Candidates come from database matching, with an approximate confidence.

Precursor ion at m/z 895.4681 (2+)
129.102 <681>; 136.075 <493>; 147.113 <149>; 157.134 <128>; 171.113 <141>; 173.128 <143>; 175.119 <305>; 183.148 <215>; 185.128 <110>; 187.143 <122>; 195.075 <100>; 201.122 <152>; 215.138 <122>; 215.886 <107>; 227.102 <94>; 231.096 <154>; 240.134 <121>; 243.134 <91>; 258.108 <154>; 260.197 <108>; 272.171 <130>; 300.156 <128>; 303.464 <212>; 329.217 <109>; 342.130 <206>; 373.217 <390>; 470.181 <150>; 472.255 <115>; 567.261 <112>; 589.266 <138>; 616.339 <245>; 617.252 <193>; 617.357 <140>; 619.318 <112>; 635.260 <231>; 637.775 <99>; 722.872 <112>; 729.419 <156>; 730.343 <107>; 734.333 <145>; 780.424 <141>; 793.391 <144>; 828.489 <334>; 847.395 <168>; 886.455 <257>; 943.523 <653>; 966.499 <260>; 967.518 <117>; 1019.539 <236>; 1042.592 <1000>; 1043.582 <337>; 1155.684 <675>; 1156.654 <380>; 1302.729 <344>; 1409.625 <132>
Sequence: ETEQFIVDVLKDTPR
Estimated confidence: almost certain
Other possibilities: -
Chemical formula: C79H128N20O27
Calculated monoisotopic mass: 1788.9258 Da
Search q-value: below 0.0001
Protein match: RNA helicase (BATR1942_21115, A0ABM5M4F1)
Taxon: Bacillus atrophaeus
Precursor neutral mass: 1788.922 Da
Annotated peaks:
mz,ion
175.119,y1
231.096,b2
258.108,int(EQ)
272.171,y2
342.130,b3-H2O
373.217,y3
470.181,b4-H2O
472.255,y8^2
616.339,y5
617.252,b5-H2O
635.260,b5
729.419,y6
730.343,b6-H2O
780.424,y13^2
828.489,y7
886.455,parent-H2O^2
943.523,y8
1042.592,y9
1155.684,y10
1302.729,y11

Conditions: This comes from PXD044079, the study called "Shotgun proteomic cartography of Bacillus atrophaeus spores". Taxon: Bacillus atrophaeus ATCC 9372. Sample conditions: strain: ATCC 9372; material: spores; extract: SDS-PAGE single band, trypsin digest. The proteins underwent trypsin digestion. Instrument = Q Exactive HF.